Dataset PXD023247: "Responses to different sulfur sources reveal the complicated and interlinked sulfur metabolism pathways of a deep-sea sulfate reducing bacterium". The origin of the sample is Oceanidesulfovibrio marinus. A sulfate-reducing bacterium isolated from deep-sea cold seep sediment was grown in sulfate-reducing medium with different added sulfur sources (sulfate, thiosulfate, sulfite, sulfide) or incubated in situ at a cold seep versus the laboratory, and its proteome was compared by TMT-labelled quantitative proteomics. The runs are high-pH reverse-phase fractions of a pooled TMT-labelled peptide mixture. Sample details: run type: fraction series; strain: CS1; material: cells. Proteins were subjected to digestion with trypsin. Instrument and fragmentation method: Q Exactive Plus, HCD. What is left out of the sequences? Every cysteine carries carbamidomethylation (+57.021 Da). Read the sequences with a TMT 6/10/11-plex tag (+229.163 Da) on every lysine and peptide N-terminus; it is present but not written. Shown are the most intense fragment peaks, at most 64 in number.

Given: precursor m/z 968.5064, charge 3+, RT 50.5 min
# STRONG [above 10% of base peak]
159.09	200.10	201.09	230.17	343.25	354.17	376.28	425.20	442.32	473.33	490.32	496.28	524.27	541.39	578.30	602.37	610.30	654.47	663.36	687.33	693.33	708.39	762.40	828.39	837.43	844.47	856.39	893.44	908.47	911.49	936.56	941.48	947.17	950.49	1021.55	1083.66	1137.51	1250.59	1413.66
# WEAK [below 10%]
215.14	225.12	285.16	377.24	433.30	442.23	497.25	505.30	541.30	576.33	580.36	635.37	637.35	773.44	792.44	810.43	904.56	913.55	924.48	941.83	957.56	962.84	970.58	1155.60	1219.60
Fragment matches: y1 +K 376.28, y2 +G 433.30, y3 +F 580.36, y6²⁺ +HEM[Oxidation] 497.25, y8 +PE 1219.60, y8²⁺ 610.30, b1 +L 343.25, b2 +V 442.32, b3 +V 541.39, b4 +I 654.47, b7 +GSD 913.55, b8 +G 970.58, b9 +I 1083.66, y5-CH4SO 792.44, y8-CH4SO 1155.60, y8-CH4SO²⁺ 578.30, prec-CH4SO³⁺ 947.17, prec-NH3³⁺ 962.84, imm W 159.09, cleaved tag 230.17
Proposed sequence: LVVIGSDGIWEATNPEHEM[Oxidation]FGK
Assignment confidence: 0.99
PTMs: oxidation on M19
Formula: C125[13C]8H205N29[15N]2O39S
Error: +1.1 ppm
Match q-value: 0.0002
Precursor neutral mass: 2902.497 Da
Stretches of unproven order: G5-D7, W10-N14, P15-E16, H17-M19